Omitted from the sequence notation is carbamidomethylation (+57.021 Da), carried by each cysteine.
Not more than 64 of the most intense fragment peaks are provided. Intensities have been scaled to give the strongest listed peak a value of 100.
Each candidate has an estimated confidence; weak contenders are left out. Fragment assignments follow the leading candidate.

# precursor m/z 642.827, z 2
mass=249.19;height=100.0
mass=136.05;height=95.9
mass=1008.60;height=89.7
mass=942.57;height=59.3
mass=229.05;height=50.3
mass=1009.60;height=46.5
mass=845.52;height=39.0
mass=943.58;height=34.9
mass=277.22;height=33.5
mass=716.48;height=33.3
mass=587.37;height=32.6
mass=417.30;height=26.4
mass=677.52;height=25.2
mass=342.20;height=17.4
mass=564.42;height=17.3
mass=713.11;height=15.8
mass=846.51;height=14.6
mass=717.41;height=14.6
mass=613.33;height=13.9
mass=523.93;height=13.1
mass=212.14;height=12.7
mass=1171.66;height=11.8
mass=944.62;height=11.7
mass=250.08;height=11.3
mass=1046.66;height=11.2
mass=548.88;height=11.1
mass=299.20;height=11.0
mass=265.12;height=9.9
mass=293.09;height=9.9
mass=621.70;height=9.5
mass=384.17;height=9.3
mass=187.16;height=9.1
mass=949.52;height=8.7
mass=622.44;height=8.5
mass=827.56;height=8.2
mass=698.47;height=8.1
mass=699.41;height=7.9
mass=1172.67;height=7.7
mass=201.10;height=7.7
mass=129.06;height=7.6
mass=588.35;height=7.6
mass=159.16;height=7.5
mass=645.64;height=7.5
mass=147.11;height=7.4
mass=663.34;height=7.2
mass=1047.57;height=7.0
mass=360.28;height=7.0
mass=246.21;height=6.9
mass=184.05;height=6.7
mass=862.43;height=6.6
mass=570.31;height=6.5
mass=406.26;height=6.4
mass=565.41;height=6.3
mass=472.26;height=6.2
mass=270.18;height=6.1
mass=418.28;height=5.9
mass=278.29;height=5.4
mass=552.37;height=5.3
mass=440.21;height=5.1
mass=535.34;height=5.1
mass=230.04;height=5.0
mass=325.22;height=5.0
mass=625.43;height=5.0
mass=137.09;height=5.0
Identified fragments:
m/z 147.11: y1 +K
m/z 246.21: y2 +V
m/z 360.28: y3 +N
m/z 417.30: y4 +G
m/z 587.37: y6 +GI
m/z 716.48: y7 +E
m/z 845.52: y8 +E
m/z 1008.60: y9 +Y
m/z 1171.66: y10 +Y
m/z 277.22: b2 +LY
m/z 440.21: b3 +Y
m/z 342.20: y3-H2O
m/z 570.31: y6-NH3
m/z 827.56: y8-H2O
m/z 249.19: a2
m/z 698.47: y7-H2O or b5
m/z 136.05: immonium Y
m/z 418.28: y4 13C
m/z 588.35: y6 13C
m/z 717.41: y7 13C
m/z 846.51: y8 13C
m/z 1009.60: y9 13C
m/z 1172.67: y10 13C
Putative peptide: LYYEEGIGNVK [99%]
Mods: none | Elemental formula: C59H89N13O19 | Theoretical neutral mass: 1283.6398 Da | Explained intensity: 56% | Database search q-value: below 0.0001 | Source protein: Myosin E (TGME49_239560, A0A125YIV9)

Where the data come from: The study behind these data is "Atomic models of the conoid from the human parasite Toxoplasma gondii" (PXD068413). Sample origin: Toxoplasma gondii. The enzyme used for digestion was trypsin. For these measurements the instrument was Orbitrap Eclipse. MS2 resolution: low (0.5 m/z tolerance).